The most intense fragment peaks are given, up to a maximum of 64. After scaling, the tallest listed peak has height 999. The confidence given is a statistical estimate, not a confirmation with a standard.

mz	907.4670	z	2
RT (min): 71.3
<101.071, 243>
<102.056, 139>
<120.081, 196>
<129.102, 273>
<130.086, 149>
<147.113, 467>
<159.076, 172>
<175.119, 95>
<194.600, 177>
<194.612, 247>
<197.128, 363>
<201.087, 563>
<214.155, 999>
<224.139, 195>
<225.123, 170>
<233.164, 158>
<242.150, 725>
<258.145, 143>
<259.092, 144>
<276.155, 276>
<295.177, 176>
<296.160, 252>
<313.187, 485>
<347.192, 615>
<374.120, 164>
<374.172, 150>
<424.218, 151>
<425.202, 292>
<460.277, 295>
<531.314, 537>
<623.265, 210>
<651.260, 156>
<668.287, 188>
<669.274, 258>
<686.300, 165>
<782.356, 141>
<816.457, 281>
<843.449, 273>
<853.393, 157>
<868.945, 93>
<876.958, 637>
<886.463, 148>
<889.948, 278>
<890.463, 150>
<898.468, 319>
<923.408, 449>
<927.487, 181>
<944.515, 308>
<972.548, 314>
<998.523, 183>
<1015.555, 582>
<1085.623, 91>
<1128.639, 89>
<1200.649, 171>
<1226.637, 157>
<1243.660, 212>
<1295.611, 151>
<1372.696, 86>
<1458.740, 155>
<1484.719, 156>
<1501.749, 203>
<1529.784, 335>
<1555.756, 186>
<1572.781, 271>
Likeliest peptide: QLAEEDLAQQ[+0.9840]RALAEK - moderate, 70%; alternatively QLAEEDLAQQR[+0.9840]ALAEK - very weak, 25%
Positional isomers that this scan does not fully resolve.
Protein's organism: Homo sapiens; Neutral mass: 1812.919 Da
Peak identities (best match): a2+ = 214.155, b2+ = 242.150, y3+ = 347.192, y9+ = 1015.555, internal AE = 201.087, y5+ = 531.314, b3+ = 313.187, y1+ = 147.113, p-H2O++ = 898.468, y8+ = 944.515, y4+ = 460.277, b4-NH3+ = 425.202, y7+ = 816.457, y2+ = 276.155, y1-H2O+ = 129.102, y14+ = 1572.781, b6-NH3+ = 669.274, b3-NH3+ = 296.160, a1+ = 101.071, y11+ = 1243.660, y13+ = 1501.749, b2-H2O+ = 224.139, b6-H2O+ = 668.287, y14-NH3+ = 1555.756, y9-NH3+ = 998.523, y8-NH3+ = 927.487, b3-H2O+ = 295.177, b2-NH3+ = 225.123, b6+ = 686.300, internal EED = 374.120, y11-NH3+ = 1226.637, b8-NH3+ = 853.393, y13-NH3+ = 1484.719, b4-H2O+ = 424.218, y1-NH3+ = 130.086, internal EE = 259.092, y2-H2O+ = 258.145, b7-NH3+ = 782.356, imm. E = 102.056, y10+ = 1128.639, y12+ = 1372.696

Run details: The sample under study is from Homo sapiens. Experimental condition: material: saliva; clinical group: healthy; fraction: 8. Digest: trypsin. Fragment ions were generated by HCD.